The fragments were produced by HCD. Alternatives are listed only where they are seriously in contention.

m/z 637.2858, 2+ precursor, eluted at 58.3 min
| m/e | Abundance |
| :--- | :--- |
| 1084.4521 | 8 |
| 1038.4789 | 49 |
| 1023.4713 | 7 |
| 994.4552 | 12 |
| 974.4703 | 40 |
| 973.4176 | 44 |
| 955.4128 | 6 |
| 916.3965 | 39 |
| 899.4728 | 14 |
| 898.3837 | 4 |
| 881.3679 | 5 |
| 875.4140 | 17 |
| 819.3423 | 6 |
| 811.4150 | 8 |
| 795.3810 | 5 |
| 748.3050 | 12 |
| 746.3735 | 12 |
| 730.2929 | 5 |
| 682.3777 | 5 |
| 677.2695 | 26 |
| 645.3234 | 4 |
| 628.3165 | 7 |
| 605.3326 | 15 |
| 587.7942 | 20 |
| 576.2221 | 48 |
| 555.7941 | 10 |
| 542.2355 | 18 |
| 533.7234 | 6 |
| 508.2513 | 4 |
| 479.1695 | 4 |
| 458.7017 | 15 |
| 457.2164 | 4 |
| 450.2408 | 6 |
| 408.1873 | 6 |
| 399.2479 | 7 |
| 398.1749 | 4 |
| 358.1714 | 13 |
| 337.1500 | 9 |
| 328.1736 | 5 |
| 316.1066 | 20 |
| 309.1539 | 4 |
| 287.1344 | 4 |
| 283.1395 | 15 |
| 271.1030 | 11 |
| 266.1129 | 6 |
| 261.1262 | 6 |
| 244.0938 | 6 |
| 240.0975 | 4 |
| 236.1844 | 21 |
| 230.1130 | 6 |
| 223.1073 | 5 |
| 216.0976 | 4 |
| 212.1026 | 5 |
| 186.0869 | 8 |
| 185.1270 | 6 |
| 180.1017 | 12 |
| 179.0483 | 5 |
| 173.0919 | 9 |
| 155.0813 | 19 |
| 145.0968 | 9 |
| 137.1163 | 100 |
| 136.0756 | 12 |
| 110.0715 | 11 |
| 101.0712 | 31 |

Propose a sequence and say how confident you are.
ATQGPAATPYHC(cam) [0.99]

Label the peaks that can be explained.
101.0712 -> imm(Q), 110.0715 -> imm(H), 136.0756 -> imm(Y), 145.0968 -> a2, 155.0813 -> b2-H2O, 173.0919 -> b2, 179.0483 -> y1, 186.0869 -> QG internal, 212.1026 -> TQ-H2O internal, 230.1130 -> TQ internal, 283.1395 -> b3-H2O, 287.1344 -> TQG internal, 316.1066 -> y2, 358.1714 -> b4, 458.7017 -> y8 2+, 479.1695 -> y3, 508.2513 -> b6-H2O, 542.2355 -> y10-H2O 2+, 576.2221 -> y4, 677.2695 -> y5, 730.2929 -> y6-H2O, 748.3050 -> y6, 819.3423 -> y7, 898.3837 -> y8-H2O, 916.3965 -> y8, 955.4128 -> y9-H2O, 973.4176 -> y9, 1084.4521 -> y10-NH3

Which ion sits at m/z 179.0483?
It is y1 at m/z 179.0483: the last residue (C), charge 1+.

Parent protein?
Large ribosomal subunit protein uL4m (MRPL4, Q9BYD3), residues 300 to 311.